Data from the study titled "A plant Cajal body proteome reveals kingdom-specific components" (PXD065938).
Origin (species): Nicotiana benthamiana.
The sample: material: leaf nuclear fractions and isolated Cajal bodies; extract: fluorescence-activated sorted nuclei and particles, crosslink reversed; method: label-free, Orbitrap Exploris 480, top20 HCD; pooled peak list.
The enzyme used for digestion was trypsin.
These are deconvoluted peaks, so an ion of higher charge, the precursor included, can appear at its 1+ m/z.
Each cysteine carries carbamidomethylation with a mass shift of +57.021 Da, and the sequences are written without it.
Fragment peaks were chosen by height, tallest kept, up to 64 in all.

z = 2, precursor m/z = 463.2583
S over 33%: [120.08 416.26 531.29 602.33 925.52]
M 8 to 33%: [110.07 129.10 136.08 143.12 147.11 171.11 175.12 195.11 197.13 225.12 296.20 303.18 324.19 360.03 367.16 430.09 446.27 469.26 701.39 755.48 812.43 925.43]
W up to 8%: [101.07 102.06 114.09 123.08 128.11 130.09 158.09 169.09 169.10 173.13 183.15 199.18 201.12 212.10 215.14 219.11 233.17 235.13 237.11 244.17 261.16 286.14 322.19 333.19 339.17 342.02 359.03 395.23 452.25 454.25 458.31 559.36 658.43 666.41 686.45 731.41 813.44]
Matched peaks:
175.12 → y1 +R
303.18 → y2 +Q
416.26 → y3 +I
531.29 → y4 +D
602.33 → y5 +A
701.39 → y6 +V
225.12 → b2 +(-17.03)-QL
324.19 → b3 +V
395.23 → b4 +A
158.09 → y1-NH3
197.13 → a2
296.20 → a3
454.25 → precursor-H2O^2+
925.52 → precursor
143.12 → int. VA-CO
171.11 → int. VA
286.14 → int. VAD
101.07 → immonium Q
First choice: (-17.03)-QLVADIQR (prob. 99%)
PTMs: cyclisation to pyroglutamate on the N-terminus | Precursor mass error: -0.9 ppm | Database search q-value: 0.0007 | Neutral mass: 924.502 Da | Order taken from the database: Q1-L2